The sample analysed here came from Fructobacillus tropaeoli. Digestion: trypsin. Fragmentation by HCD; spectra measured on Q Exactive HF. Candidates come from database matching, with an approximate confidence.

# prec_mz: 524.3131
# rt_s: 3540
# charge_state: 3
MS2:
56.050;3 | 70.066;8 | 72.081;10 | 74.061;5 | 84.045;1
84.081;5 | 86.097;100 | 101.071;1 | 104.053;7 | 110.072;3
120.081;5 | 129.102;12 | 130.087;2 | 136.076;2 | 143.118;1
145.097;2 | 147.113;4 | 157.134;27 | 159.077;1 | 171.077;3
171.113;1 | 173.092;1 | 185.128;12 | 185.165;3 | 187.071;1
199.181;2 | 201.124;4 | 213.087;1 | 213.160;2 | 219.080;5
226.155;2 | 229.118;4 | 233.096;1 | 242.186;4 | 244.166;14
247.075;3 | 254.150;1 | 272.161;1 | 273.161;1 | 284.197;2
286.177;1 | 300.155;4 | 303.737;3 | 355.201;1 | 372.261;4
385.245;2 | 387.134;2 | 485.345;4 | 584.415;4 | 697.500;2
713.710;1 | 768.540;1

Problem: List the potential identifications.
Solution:
1) LADMTGLTALVLKPK (near certain, 99%)

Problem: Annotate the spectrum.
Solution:
mz,ion
86.097,imm(L/I)
157.134,a2
244.166,y2
129.102,y1-H2O
185.128,b2
72.081,imm(V)
70.066,imm(P)
104.053,imm(M)
84.081,imm(K-NH3)
74.061,y1 2+
219.080,int. DM-CO
300.155,b3
242.186,int. LK
485.345,y4
372.261,y3
147.113,y1
584.415,y5
185.165,int. LV-CO
247.075,int. DM
226.155,y2-H2O
213.160,int. LV
284.197,y5-NH3 2+
385.245,int. TALV
130.087,y1-NH3
145.097,int. TA-CO
697.500,y6
173.092,int. TA
233.096,int. MT
286.177,int. LTA
159.077,int. TG
187.071,int. AD
143.118,int. GL-CO
171.113,int. GL
272.161,a3
768.540,y7

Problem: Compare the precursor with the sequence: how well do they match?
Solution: The theoretical m/z is 524.3127, which gives an error of +0.7 ppm.

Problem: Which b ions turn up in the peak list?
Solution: b2 and b3.